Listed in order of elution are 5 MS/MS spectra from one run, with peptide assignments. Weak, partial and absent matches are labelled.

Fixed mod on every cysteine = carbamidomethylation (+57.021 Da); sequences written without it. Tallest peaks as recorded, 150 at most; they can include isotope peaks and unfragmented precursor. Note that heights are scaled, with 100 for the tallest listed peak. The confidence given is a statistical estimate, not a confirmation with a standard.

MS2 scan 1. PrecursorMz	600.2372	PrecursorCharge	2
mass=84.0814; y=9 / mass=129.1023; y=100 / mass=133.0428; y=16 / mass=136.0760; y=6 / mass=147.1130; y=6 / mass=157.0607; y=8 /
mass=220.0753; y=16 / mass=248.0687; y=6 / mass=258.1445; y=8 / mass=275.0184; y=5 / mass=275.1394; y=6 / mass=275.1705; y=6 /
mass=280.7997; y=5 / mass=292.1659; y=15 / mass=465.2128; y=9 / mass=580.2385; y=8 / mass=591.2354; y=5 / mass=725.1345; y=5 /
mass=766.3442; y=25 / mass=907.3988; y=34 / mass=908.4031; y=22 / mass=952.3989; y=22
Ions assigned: 147.1130 y1 +K, 465.2128 y4 +SCA, 580.2385 y5 +D, 766.3442 y7 +SV, 952.3989 y9 +GE, 248.0687 b2 +CS, 129.1023 y1-H2O, 133.0428 a1, 220.0753 a2, 591.2354 p-H2O 2+, 84.0814 immonium K-NH3
ID: CSGESVDSCAK, probability 0.95
Source protein: Immune protein Tsi1 (tsi1, Q9I2Q0); Residues: 147-157

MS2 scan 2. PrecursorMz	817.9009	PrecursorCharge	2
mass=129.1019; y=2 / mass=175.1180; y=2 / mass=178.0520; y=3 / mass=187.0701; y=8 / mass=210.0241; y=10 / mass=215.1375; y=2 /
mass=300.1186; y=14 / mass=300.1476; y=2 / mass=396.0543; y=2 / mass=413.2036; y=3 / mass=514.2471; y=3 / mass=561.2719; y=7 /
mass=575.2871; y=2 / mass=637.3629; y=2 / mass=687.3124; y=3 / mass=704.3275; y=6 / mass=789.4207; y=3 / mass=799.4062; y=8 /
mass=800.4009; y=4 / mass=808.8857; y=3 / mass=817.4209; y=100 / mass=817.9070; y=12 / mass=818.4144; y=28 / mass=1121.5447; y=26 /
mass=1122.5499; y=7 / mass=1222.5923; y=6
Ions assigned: none
ID: no peptide assigned

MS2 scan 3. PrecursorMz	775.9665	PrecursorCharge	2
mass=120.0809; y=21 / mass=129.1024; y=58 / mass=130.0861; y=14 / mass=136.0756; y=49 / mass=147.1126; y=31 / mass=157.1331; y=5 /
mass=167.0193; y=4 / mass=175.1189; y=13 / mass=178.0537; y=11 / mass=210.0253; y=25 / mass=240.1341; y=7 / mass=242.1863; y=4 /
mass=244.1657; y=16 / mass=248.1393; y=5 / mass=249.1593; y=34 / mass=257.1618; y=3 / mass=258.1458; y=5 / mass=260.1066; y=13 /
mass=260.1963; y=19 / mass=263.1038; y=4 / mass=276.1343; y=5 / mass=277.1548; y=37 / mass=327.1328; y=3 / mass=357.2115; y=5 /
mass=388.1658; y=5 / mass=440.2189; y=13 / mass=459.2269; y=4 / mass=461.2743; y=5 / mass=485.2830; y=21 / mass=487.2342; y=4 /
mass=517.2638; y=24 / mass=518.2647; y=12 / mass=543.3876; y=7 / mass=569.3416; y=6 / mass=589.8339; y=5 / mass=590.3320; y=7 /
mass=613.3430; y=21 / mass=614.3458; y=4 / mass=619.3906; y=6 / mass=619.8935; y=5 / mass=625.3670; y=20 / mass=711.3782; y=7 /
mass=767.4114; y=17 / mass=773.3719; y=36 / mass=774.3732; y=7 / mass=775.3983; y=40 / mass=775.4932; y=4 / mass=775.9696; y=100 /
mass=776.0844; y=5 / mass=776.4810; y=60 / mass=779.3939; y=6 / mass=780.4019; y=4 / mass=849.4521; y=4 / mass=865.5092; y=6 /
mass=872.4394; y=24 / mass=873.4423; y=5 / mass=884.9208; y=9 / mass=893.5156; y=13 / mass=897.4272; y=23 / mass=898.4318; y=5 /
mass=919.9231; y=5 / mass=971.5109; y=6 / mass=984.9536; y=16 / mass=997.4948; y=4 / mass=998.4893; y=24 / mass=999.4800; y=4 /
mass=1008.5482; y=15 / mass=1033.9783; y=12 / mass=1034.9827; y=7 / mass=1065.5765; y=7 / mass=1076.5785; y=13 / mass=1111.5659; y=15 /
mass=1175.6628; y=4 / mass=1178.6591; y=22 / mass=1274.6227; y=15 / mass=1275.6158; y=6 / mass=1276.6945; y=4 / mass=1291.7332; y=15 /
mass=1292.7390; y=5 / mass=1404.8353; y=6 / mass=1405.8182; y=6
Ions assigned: none
ID: unidentified
Some peaks fit a peptide that may have been co-isolated: IYYLTGESYSQVK [z=2] - 147.1126 y1, 277.1548 b2, 440.2189 b3, 461.2743 y4, 897.4272 y8, 1111.5659 y10, 1274.6227 y11

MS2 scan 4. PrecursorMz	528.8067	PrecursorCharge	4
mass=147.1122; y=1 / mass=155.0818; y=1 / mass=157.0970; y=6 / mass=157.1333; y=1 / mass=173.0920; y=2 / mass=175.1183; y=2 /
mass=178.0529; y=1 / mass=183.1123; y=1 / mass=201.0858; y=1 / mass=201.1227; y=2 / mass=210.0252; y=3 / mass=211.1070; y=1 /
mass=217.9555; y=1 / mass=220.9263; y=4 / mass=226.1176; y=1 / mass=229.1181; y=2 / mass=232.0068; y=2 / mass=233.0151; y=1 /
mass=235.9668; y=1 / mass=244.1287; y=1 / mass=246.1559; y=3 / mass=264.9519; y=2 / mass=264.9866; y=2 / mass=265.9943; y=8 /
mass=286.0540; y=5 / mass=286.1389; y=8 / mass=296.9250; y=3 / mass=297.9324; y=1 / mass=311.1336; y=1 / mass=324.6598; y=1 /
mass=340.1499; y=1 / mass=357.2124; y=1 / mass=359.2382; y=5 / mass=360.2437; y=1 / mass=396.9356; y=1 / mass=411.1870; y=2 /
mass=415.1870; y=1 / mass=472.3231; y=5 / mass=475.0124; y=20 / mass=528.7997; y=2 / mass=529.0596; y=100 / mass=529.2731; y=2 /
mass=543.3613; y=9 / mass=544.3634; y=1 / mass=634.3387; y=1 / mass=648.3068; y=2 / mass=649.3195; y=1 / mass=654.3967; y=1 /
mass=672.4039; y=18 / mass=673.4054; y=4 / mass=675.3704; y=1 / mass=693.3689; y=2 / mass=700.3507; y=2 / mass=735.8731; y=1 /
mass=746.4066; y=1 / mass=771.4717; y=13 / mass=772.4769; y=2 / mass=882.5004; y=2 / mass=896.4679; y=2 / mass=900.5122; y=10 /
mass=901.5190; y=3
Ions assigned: none
ID: unassigned

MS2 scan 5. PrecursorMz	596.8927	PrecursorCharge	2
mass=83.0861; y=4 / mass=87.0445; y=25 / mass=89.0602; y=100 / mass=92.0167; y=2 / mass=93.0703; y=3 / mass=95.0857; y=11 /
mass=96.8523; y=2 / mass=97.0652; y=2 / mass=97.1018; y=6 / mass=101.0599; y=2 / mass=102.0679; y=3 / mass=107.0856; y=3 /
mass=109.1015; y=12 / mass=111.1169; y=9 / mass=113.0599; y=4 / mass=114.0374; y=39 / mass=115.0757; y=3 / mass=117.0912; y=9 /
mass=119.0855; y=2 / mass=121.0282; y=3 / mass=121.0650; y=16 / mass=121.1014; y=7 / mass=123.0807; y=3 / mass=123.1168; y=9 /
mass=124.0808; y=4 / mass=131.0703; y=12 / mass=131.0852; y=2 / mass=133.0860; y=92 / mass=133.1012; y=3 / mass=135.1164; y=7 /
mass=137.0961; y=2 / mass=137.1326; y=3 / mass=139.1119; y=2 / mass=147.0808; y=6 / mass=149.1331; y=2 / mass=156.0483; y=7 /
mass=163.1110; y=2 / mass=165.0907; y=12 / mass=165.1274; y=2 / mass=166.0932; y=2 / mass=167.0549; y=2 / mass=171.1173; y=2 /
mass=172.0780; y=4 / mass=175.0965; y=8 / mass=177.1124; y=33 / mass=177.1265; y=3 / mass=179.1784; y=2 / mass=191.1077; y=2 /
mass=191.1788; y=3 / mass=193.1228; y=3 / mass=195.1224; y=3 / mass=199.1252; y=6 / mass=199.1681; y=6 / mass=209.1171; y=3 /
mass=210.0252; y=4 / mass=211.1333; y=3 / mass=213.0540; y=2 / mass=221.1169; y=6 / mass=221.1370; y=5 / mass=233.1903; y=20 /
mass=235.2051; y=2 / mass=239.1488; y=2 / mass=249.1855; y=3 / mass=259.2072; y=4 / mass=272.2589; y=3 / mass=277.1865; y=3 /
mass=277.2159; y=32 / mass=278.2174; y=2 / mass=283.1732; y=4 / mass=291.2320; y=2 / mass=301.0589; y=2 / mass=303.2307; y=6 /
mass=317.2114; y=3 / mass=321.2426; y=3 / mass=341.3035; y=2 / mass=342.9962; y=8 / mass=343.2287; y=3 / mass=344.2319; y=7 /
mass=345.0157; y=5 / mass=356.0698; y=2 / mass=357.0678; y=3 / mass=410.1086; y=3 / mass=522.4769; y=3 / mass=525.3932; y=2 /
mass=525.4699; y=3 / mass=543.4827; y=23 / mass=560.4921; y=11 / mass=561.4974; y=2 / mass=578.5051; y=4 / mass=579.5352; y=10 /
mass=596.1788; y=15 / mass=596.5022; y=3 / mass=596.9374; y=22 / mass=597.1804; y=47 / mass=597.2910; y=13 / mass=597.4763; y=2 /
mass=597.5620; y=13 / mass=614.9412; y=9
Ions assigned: none
ID: none found

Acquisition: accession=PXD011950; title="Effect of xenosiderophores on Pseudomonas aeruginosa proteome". Organism of origin: Pseudomonas aeruginosa PAO1. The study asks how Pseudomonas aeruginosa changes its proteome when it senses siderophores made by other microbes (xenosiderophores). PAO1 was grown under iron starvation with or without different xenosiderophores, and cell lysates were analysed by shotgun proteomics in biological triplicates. Cells lysed by sonication; protein precipitated with ammonium acetate in methanol, reduced, alkylated and digested with trypsin; nanoLC-MS/MS on an EASY-nLC 1000 with a Q Exactive Plus, label-free shotgun proteomics. Recorded for this sample: strain: PAO1; material: cell lysate; medium: iron-starvation medium. Enzyme used for proteolysis: trypsin.